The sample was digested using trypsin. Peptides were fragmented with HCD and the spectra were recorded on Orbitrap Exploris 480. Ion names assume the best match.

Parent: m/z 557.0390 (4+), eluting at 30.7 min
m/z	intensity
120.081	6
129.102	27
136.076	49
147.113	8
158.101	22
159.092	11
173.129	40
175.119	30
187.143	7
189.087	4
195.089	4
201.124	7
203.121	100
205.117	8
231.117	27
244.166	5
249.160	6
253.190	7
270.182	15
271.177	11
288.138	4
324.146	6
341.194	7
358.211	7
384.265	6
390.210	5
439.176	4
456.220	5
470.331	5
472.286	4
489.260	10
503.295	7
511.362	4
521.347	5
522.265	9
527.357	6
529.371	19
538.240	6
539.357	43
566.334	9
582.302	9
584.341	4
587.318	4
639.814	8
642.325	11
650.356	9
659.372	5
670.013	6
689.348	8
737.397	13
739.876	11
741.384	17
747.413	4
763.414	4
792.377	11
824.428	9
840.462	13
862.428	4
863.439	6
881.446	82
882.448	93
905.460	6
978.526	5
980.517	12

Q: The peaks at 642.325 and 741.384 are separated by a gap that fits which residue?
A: The difference is 99.059, which corresponds to valine (V), residue mass 99.068.

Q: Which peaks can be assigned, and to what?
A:
* 129.102 = y1-H2O
* 136.076 = imm. Y
* 147.113 = y1
* 159.092 = imm. W
* 173.129 = a2
* 201.124 = b2
* 341.194 = y3
* 439.176 = int DWH
* 456.220 = y4
* 489.260 = y9 2+
* 538.240 = int VDWH
* 566.334 = b6-H2O
* 582.302 = y10 2+
* 584.341 = b6
* 639.814 = y11 2+
* 642.325 = y6
* 689.348 = y12 2+
* 739.876 = y13 2+
* 741.384 = y7
* 747.413 = b7
* 840.462 = y8

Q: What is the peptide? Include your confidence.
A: SLKPGTYTVDWHVVSVDGHK - 99%

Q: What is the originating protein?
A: Protein YobA (yobA, P0AA57, Escherichia coli), residues 95 to 114.

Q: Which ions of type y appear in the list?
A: y1, y3, y4, y6, y7, y8, y9, y10, y11, y12 and y13.

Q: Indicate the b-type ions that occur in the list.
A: b2, b6 and b7.

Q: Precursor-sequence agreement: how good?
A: The mass error is -0.3 ppm, as the calculated m/z is 557.0392.